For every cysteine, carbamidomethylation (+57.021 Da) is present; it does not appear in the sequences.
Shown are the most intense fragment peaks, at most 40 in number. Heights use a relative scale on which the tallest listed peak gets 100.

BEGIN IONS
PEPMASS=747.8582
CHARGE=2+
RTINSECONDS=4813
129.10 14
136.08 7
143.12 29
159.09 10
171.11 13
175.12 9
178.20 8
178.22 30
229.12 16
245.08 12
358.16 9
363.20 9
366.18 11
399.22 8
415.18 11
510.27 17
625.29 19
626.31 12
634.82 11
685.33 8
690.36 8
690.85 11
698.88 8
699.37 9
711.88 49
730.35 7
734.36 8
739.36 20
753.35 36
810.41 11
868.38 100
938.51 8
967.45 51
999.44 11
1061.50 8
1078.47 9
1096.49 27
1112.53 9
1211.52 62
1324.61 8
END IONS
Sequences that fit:
1. GLIDEVN(+0.98)QDFTSR	99%
Mods: deamidation on N7 | Formula: C63H99N17O25 | Precursor mass error: +1.4 ppm | Explained intensity: 60% | Measured neutral mass: 1493.702 Da
Ion assignments:
a2: 143.12
b2: 171.11
y1: 175.12
int. ID: 229.12
int. DE: 245.08
int. IDE: 358.16
y3: 363.20
b4: 399.22
y4: 510.27
y5: 625.29
y6: 753.35
y7: 868.38
y8: 967.45
y9-18: 1078.47
y9: 1096.49
y10: 1211.52
y11: 1324.61

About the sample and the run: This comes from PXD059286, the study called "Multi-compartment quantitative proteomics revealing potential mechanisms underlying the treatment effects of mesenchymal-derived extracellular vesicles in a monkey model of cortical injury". The biological source of the sample is Macaca mulatta. Conditions of this sample: material: depleted plasma; health: cortical injury of primary motor cortex; time: 14 days after injury (before second infusion). Cleavage enzyme: trypsin. Fragmentation was carried out by HCD, with Orbitrap Fusion Lumos as the instrument.